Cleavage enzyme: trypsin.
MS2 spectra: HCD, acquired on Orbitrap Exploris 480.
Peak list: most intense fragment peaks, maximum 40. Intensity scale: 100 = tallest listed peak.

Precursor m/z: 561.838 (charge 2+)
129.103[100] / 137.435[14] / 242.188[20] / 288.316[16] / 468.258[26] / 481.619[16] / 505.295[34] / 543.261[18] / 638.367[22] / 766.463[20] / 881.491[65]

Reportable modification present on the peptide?
The answer is no.

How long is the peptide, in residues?
Its length is 10 residues.

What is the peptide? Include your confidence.
* LKDKGLPHSK (99%)

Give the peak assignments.
y1-H2O = 129.103; y8 = 881.491; y9^2+ = 505.295; y4 = 468.258; y6 = 638.367; b2 = 242.188; y7 = 766.463